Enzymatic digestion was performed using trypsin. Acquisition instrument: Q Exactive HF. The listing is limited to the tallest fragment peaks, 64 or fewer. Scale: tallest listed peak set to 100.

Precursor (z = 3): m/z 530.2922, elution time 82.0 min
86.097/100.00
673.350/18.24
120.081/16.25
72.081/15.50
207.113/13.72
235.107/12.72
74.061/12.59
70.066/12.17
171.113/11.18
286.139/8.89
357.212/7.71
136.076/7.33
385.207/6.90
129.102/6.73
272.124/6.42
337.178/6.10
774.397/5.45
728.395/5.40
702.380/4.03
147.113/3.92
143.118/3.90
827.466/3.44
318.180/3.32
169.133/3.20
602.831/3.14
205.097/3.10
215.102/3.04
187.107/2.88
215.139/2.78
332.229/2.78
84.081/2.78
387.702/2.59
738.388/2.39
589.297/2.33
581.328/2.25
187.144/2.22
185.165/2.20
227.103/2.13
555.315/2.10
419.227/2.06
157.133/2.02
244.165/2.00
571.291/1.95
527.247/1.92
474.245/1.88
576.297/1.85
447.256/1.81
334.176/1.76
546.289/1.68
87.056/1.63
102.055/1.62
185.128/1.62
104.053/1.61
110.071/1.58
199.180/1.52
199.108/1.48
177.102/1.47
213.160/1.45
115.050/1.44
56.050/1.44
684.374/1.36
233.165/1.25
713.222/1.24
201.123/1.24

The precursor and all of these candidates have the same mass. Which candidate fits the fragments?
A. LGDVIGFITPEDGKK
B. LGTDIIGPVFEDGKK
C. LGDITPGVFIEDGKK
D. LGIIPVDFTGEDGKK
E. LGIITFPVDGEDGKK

Pick A, LGDVIGFITPEDGKK. Matching b and y ions: 17 for A, 7 for B, 8 for C, 7 for D and 7 for E.

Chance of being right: 99%
Marked peaks: 86.097: imm L/I, 673.350: y6, 120.081: imm F, 72.081: imm V, 74.061: y1(2+), 70.066: imm P, 171.113: b2, 286.139: b3, 357.212: a4, 385.207: b4, 129.102: y1-18, 272.124: int GDV, 337.178: y6(2+), 774.397: y7, 702.380: b7, 147.113: y1, 143.118: a2, 318.180: int IGF, 602.831: y11(2+), 205.097: int GF, 215.102: int DV, 187.107: int DV-28, 215.139: int IT, 332.229: y3, 84.081: imm K-17, 387.702: y7(2+), 738.388: y14(2+), 187.144: int IT-28, 185.165: int VI-28, 227.103: int PE, 555.315: b6, 419.227: int GFIT, 527.247: int PEDGK, 576.297: y5, 447.256: y4, 546.289: y10(2+), 102.055: imm E, 199.108: int TP, 177.102: int GF-28, 213.160: int VI, 684.374: b7-18
Further peaks fit a co-eluting peptide: AYVFSAYIK (2+), giving 235.107: b2, 334.176: b3, 581.328: y5, 728.395: y6, 827.466: y7